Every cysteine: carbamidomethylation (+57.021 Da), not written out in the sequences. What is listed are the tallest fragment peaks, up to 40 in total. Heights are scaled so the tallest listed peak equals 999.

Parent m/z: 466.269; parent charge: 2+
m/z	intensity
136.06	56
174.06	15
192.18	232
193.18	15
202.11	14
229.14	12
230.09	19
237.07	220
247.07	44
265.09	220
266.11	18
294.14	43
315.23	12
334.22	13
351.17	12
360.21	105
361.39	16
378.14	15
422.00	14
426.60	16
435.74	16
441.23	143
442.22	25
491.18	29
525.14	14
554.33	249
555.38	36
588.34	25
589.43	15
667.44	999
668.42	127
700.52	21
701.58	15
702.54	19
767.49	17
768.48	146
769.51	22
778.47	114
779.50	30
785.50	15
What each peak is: {"y2": 294.14, "y3": 441.23, "y4": 554.33, "y5": 667.44, "y6": 768.48, "b2": 265.09, "b4": 491.18, "b2-18": 247.07, "b3-18": 360.21, "a2": 237.07, "b3-18 iso1": 361.39, "y3 iso1": 442.22, "y4 iso1": 555.38, "y5 iso1": 668.42, "y6 iso1": 769.51}
Rank 1: YTLIFFK, probability 99%
PTMs: none; Monoisotopic mass: 930.5215 Da; Matched intensity: 76%; Bonds covered: 5 of 6; Precursor neutral mass: 930.523 Da; Residues the ladder does not order: F6-K7

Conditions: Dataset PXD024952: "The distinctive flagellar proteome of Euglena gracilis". This sample is of Euglena gracilis origin. Flagella released by ethanol treatment and collected by differential centrifugation; pellicle isolated by sonication and sucrose gradient; whole cell lysate by sonication. Short in-gel SDS-PAGE with tryptic digest; nano LC-MS/MS on Orbitrap Velos Pro. Recorded for this sample: strain: Z1; medium: Hutner's medium; material: flagellar fraction. Digestion protease: trypsin. Tandem mass spectra were obtained on LTQ Orbitrap Velos by means of CID fragmentation. Fragment tolerance: 0.5 m/z.